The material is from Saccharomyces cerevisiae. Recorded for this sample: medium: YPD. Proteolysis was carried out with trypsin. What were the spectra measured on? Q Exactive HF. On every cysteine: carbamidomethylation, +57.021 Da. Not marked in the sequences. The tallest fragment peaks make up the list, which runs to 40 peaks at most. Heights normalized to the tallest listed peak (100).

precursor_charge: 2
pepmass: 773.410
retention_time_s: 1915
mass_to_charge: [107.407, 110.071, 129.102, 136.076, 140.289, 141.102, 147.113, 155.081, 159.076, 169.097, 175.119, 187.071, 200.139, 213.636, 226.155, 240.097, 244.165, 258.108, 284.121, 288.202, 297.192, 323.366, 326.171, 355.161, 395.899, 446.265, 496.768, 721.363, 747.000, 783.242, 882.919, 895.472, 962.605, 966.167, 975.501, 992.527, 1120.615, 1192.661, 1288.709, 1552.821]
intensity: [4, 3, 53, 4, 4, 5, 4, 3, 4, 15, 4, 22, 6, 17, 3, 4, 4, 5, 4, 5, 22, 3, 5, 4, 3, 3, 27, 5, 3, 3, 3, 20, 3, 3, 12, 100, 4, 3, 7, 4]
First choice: DAAPAKPPNQGLNPR
Confidence in the match: near certain
Next best: nothing close
Modifications: none | Chemical formula: C66H108N22O21 | Calculated mass: 1544.8059 Da | Explained intensity: 64% | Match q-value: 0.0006 | Organism: Saccharomyces cerevisiae | Observed mass: 1544.805 Da
What each peak is: 141.102 (int AP-CO), 159.076 (a2), 169.097 (int AP), 175.119 (y1), 187.071 (b2), 200.139 (int AK), 226.155 (int KP), 240.097 (b3-H2O), 258.108 (b3), 297.192 (int PAK), 355.161 (b4), 496.768 (y9²⁺), 895.472 (y8), 975.501 (y9-NH3), 992.527 (y9), 1120.615 (y10), 1288.709 (y12)